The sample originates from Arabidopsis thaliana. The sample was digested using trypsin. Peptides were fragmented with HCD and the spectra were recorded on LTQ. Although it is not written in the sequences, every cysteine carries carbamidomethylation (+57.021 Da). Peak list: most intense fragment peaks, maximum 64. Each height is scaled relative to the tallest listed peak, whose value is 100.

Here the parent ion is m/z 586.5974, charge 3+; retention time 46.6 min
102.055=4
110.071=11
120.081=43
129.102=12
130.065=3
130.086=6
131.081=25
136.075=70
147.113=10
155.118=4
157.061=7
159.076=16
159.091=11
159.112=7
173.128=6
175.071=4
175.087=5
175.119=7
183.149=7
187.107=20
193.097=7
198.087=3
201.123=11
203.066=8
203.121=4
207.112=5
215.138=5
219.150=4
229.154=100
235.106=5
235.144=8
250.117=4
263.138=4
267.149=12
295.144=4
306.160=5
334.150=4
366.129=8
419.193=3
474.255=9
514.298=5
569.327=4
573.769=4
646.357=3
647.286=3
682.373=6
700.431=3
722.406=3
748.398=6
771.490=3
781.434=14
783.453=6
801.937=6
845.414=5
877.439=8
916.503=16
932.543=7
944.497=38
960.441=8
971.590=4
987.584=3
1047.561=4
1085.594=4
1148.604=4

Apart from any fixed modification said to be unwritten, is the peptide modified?
The answer is no.

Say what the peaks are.
y1 (147.113), y4 (474.255), y5 2+ (306.160), y7 (845.414), y8 (960.441), y9 2+ (573.769), b2 (203.066), b3 (366.129), y1-H2O (129.102), y1-NH3 (130.086), a2 (175.071), imm(E) (102.055), imm(H) (110.071), imm(F) (120.081), imm(Y) (136.075), imm(W) (159.091)

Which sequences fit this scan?
SDYVFWDSFHPTEK (0.99)